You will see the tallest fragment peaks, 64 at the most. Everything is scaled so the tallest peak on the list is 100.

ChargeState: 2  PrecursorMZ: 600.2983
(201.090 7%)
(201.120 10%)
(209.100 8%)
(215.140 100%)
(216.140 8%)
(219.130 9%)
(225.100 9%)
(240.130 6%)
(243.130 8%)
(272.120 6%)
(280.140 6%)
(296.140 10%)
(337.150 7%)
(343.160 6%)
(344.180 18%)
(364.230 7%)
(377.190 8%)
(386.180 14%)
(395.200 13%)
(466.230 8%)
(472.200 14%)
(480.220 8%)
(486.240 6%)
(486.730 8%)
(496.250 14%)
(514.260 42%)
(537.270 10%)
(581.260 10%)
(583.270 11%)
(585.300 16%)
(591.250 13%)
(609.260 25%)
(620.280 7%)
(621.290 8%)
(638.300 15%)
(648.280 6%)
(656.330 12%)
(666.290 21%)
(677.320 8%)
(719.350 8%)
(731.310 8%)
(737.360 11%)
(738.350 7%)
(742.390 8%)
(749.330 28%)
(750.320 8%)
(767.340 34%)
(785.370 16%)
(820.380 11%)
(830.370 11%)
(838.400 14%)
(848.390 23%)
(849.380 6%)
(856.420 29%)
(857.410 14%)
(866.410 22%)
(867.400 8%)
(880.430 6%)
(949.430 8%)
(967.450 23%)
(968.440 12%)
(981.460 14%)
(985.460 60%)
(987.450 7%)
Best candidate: TIEAEAAHGTVT [0.99]
Mods: none; Calculated monoisotopic mass: 1198.5830 Da; Share of listed intensity explained: 44%; Bond coverage: 8 of 11
What each peak is:
mz,ion
201.120,y2-H2O
215.140,b2
219.130,y2
280.140,internal AAH
343.160,internal AEAA
344.180,b3
395.200,internal HGTV
496.250,y5-H2O
514.260,y5
585.300,y6
656.330,y7
785.370,y8
838.400,y9-H2O
856.420,y9
880.430,b9
967.450,y10-H2O
981.460,b10
985.460,y10

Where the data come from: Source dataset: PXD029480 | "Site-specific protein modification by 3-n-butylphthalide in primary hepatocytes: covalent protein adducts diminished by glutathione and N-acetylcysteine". Species sampled: Rattus norvegicus. Protein cleavage by trypsin. MS used: Q Exactive HF-X.